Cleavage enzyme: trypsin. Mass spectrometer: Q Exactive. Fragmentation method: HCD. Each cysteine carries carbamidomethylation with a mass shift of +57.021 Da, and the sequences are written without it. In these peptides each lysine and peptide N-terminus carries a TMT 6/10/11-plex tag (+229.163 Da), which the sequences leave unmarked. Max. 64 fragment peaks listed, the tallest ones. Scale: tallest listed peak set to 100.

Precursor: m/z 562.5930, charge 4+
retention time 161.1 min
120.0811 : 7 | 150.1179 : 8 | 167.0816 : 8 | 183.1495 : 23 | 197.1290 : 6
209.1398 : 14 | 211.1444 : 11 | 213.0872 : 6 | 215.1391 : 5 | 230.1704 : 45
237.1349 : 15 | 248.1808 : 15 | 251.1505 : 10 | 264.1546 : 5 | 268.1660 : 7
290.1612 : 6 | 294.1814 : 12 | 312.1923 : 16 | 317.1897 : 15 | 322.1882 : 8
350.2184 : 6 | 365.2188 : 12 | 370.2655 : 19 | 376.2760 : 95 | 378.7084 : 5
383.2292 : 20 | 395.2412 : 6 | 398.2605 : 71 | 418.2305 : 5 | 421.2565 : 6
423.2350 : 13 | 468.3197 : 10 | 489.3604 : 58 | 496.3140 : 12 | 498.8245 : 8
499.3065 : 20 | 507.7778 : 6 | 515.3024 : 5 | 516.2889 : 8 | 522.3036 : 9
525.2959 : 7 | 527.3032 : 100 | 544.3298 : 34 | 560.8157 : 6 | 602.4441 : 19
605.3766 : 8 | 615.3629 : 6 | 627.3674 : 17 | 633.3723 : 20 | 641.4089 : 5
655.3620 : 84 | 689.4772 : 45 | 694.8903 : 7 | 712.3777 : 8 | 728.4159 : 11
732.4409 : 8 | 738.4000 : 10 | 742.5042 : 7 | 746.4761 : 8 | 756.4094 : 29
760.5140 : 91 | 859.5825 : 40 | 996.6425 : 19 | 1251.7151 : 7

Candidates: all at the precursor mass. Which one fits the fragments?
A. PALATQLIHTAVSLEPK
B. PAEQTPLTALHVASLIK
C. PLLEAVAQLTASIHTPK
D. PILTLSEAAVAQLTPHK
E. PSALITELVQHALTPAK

Which one? B, PAEQTPLTALHVASLIK. Number of matched b and y ions: 3 for A, 16 for B, 1 for C, 1 for D and 1 for E.

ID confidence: 99%
Ion assignments:
ion	m/z
internal PL-CO	183.15
internal LT-H2O	197.13
internal HV-CO	209.14
internal PL	211.14
internal LT	215.14
cleaved tag	230.17
internal HV	237.13
internal LH	251.15
internal TPL-H2O	294.18
internal TPL	312.19
internal ALH	322.19
internal LHV	350.22
a_2	370.27
y_1	376.28
internal PLTA	383.23
b_2	398.26
internal ALHV	421.26
internal TALH	423.24
y_2	489.36
internal PLTAL	496.31
y_7²⁺	498.82
a_3	499.31
b_3	527.30
y_3	602.44
a_4	627.37
internal PLTALH	633.37
y_10²⁺	641.41
b_4	655.36
y_4	689.48
b_11²⁺	694.89
a_5	728.42
b_5-H2O	738.40
y_5-H2O	742.50
y_12²⁺	746.48
b_5	756.41
y_5	760.51
y_6	859.58
y_7	996.64
b_10	1251.72